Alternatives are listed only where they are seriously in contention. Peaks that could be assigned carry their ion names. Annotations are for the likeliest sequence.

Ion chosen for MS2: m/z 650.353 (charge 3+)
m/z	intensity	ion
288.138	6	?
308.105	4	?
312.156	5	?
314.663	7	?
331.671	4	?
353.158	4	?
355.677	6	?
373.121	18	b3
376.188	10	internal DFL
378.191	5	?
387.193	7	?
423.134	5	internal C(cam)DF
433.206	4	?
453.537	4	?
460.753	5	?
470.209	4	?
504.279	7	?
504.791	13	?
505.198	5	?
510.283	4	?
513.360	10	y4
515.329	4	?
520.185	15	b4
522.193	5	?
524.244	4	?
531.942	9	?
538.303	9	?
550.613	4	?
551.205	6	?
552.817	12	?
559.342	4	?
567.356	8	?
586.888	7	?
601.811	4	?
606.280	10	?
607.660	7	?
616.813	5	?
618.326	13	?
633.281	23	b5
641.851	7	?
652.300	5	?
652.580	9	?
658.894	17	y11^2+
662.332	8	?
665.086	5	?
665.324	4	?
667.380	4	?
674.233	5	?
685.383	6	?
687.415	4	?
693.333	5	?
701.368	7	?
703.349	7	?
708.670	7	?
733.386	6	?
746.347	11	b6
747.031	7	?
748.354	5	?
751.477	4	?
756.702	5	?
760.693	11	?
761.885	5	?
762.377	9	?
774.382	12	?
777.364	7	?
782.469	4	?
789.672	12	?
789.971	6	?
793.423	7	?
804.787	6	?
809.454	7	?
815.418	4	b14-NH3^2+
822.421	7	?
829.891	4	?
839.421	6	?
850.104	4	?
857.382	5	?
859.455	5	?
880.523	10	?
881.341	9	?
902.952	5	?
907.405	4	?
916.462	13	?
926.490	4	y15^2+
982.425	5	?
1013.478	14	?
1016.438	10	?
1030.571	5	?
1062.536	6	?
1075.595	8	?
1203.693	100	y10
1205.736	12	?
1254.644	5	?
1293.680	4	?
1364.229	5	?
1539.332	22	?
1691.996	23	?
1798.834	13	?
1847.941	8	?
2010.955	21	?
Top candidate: PC(cam)DFLIPVQTQHPIRK (prob. 0.65)
Precursor neutral mass: 1948.037 Da

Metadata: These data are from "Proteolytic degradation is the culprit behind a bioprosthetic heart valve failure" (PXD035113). The sample was sourced from Homo sapiens. The study asks which factors drive structural valve deterioration of bioprosthetic heart valves fixed with ethylene glycol diglycidyl ether (EGDE) instead of glutaraldehyde. Proteomes of EGDE-treated bioprosthetic valves explanted because of structural valve deterioration were compared with native aortic valves excised for calcific aortic valve disease. Digestion: trypsin. The instrument in this experiment was maXis.